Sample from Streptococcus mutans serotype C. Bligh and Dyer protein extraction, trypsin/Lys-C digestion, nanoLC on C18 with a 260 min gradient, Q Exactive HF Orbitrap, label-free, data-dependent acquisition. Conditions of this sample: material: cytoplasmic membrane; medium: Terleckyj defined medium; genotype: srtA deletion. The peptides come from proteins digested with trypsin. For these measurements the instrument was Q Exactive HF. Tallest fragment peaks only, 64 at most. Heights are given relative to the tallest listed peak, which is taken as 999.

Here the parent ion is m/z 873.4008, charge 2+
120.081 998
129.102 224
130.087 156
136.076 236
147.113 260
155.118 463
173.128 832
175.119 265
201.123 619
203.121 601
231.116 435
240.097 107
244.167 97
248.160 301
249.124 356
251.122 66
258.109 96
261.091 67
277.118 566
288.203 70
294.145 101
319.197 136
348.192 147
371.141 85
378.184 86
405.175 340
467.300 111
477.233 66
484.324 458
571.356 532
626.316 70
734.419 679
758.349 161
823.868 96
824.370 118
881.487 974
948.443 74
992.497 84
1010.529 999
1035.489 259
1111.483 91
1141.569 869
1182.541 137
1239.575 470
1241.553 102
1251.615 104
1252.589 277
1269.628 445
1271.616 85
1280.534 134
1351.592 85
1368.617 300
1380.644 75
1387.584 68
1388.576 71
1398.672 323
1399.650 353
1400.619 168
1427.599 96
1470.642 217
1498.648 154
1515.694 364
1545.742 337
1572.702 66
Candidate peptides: unassigned
Neutral mass: 1744.787 Da